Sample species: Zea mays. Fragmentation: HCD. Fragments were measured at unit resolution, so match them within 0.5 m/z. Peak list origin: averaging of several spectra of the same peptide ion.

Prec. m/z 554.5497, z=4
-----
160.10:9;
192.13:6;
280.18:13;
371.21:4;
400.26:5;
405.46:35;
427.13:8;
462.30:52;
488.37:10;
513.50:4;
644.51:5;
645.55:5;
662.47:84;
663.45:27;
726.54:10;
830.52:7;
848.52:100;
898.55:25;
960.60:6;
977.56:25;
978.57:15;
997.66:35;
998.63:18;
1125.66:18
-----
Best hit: AHAVHPITAVQLEWSLWTR
Certainty: high
Theoretical neutral mass: 2214.1698 Da
Labelled peaks:
-----
160.10:9 unknown;
192.13:6 b2-NH3;
280.18:13 b3;
371.21:4 unknown;
400.26:5 unknown;
405.46:35 b8-H2O(2+);
427.13:8 unknown;
462.30:52 y3;
488.37:10 a5;
513.50:4 unknown;
644.51:5 y5-H2O;
645.55:5 unknown;
662.47:84 y5;
663.45:27 y5 isotope;
726.54:10 b7;
830.52:7 y6-H2O;
848.52:100 y6;
898.55:25 b9;
960.60:6 unknown;
977.56:25 y7;
978.57:15 y7 isotope;
997.66:35 b10;
998.63:18 b10 isotope;
1125.66:18 b11
-----